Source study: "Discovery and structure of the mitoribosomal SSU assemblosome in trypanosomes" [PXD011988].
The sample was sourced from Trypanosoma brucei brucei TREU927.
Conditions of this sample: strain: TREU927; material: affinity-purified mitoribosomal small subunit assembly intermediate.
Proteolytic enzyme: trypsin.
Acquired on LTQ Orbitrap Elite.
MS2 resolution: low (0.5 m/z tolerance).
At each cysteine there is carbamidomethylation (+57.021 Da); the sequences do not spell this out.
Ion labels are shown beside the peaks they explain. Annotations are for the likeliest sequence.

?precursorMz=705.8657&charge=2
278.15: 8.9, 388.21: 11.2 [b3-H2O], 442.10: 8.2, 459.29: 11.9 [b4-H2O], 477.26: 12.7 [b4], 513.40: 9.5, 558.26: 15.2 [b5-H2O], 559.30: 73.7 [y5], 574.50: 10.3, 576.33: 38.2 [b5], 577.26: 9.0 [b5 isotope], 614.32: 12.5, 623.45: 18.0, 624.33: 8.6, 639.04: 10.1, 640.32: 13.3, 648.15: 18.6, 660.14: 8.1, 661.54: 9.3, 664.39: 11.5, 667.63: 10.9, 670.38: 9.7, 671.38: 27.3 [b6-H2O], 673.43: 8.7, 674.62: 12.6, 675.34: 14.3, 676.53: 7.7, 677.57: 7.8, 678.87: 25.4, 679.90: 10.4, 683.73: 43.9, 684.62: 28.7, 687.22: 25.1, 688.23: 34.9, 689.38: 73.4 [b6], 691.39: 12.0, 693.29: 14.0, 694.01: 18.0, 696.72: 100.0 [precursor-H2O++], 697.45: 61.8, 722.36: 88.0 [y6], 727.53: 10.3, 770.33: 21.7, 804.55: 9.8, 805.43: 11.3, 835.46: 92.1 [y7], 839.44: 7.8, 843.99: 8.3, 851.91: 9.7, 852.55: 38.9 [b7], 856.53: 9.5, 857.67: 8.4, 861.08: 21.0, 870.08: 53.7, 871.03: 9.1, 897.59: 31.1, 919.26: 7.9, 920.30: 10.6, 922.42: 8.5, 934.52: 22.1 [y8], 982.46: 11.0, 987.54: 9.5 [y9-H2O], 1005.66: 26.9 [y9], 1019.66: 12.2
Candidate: EYIAVLYPEASR [0.90]
Mods: none; Molecular formula: C65H99N15O20; Theoretical neutral mass: 1409.7191 Da; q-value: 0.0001; Protein match: Uncharacterized protein (Tb04.26G5.310, Q585J7); Protein's organism: Trypanosoma brucei; Measured neutral mass: 1409.717 Da